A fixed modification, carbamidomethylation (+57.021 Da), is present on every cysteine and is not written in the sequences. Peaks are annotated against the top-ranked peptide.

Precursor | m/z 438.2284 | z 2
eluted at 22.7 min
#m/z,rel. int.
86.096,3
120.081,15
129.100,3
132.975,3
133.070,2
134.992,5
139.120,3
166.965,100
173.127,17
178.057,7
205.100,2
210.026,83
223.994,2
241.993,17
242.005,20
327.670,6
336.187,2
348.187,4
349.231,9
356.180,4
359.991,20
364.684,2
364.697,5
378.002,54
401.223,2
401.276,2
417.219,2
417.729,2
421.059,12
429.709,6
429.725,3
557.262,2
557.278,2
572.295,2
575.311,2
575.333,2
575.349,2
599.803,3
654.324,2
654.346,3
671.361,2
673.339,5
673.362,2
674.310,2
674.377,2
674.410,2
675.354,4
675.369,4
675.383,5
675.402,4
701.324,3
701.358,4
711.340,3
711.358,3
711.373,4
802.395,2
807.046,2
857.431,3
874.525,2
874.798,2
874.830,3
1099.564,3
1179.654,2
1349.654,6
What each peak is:
- y5, 671.361
- y5 2+, 336.187
- y6 2+, 364.697
- b2, 205.100
- b5, 572.295
- b6, 701.324
- y4-NH3, 557.278
- y5-NH3, 654.324
- y5-NH3 2+, 327.670
- y6-NH3, 711.358
- y6-NH3 2+, 356.180
- precursor-NH3 2+, 429.709
- F immonium, 120.081
Candidates:
1. FGPNRER (0.90)
Modifications: none | Elemental formula: C37H58N14O11 | Theoretical neutral mass: 874.4409 Da | Precursor mass error: +1.5 ppm | Cleavages seen: 4 of 6 | Order taken from the database: P3-R5

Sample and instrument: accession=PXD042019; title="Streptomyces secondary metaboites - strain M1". Material from Streptomyces globisporus was analysed. A Streptomyces globisporus isolate (strain M1) from the rhizosphere of a traditional medicinal plant was characterised as a source of antimicrobial secondary metabolites. Its intracellular proteome from mycelium of a three-day broth culture was profiled by a single label-free shotgun proteomics run. The sample: strain: M1 (rhizosphere isolate); material: mycelium (intracellular proteins); time: 3 days; extract: tryptic/Lys-C peptides of TCA-precipitated protein. Enzymatic digestion was performed using trypsin. Mass spectrometer used: TripleTOF 5600.